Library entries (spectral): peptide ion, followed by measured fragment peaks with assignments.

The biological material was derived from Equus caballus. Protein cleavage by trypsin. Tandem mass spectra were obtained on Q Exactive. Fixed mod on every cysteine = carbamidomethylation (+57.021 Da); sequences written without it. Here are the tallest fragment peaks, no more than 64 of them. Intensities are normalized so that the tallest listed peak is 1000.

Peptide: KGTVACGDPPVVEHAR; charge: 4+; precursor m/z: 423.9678
"807.445","1000" "y7"; "611.325","985" "y5"; "133.043","930" "imm. C(cam)";
"169.133","818" "int(PV-CO)"; "452.752","800" "y8 2+"; "404.226","717" "y7 2+";
"386.239","512" "b4"; "136.075","482"; "197.128","462" "int(PV)";
"710.392","458" "y6"; "129.102","456"; "383.214","418" "y3";
"512.256","416" "y4"; "457.276","387" "b5"; "116.016","360";
"175.119","333" "y1"; "110.071","327" "imm. H"; "333.085","306" "int(CGD)";
"127.050","246"; "439.265","229" "b5-H2O"; "474.302","205";
"186.123","193" "b2"; "155.118","187"; "120.081","176";
"246.155","173" "y2"; "358.244","164" "a4"; "429.281","160" "a5";
"368.228","157" "b4-H2O"; "185.092","137"; "218.059","134" "int(CG)";
"904.497","127" "y8"; "147.112","123"; "126.055","117";
"257.160","115"; "294.181","113" "int(PPV)"; "130.086","105";
"263.652","104"; "240.134","103"; "232.074","103" "int(AC)";
"302.171","102" "y8 3+"; "287.171","99" "b3"; "526.297","96";
"167.117","96" "int(PP-CO)"; "173.055","95" "int(GD)"; "789.355","90" "b8";
"366.191","90" "y3-NH3"; "358.208","88"; "195.112","84" "int(PP)";
"269.160","83" "b3-H2O"; "355.699","78" "y6 2+"; "267.108","76" "int(EH)";
"296.196","76" "int(PVV)"; "141.065","75"; "411.270","72";
"183.149","72"; "179.626","71"; "790.420","68" "y7-NH3";
"102.055","68" "imm. E"; "285.192","67"; "209.103","64" "int(HA)";
"209.164","64"; "169.097","64" "b2-NH3"; "340.196","63";
"145.060","61" "int(GD-CO)"
Reliability: 0.99